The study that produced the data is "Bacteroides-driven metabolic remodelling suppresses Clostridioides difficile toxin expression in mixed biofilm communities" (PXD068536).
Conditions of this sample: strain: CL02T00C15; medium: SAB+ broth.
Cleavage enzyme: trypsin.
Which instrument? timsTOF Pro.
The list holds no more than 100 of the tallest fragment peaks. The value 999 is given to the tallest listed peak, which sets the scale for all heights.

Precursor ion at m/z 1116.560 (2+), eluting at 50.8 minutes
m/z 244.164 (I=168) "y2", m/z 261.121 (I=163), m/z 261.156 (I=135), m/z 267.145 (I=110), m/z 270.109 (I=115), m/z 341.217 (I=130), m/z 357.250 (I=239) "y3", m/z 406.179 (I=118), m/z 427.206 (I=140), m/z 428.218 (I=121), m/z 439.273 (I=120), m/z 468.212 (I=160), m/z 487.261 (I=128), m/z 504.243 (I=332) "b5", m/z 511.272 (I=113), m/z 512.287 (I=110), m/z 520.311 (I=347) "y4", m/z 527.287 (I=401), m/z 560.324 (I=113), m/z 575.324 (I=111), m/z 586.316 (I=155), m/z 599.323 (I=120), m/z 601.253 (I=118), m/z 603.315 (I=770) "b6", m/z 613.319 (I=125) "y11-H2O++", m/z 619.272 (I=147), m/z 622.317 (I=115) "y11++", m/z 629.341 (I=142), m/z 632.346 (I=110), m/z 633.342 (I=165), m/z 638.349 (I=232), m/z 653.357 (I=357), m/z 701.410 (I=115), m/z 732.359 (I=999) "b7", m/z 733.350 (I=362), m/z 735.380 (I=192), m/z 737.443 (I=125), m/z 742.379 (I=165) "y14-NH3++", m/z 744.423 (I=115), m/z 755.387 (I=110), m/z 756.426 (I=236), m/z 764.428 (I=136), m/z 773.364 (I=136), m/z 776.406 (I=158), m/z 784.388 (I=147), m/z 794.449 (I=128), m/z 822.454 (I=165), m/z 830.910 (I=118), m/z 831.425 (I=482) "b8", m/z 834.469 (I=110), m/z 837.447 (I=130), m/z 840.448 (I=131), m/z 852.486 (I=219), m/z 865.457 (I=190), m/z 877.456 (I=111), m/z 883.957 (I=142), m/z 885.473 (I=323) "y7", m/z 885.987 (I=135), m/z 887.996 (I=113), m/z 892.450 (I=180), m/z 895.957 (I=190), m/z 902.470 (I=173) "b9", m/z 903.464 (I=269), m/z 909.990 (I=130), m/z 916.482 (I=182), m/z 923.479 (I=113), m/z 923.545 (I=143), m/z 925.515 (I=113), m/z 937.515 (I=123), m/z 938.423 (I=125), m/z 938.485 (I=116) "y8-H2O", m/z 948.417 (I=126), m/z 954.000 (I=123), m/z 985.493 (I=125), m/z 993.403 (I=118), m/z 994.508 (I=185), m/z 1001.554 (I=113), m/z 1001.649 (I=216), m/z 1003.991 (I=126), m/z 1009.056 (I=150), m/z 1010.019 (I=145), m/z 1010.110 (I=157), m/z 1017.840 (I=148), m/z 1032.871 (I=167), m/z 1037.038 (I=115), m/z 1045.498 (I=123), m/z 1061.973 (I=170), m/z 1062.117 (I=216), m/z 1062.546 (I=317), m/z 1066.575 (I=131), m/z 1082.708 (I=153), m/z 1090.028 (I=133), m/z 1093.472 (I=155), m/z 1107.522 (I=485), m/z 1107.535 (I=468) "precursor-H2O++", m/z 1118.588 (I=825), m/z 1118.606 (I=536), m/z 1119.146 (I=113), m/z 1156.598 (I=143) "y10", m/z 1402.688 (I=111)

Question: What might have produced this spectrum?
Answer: AFGEVVEVASSAEATYTYIPK
Confidence: 99%

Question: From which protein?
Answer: Phosphoserine aminotransferase (serC, A0A5C6KGC3), residues 109 to 129.

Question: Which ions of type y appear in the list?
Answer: y2, y3, y4, y7, y10 and y11.

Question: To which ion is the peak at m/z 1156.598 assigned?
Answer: What appears at m/z 1156.598 is y10, namely the last 10 residues (AEATYTYIPK), charge 1+.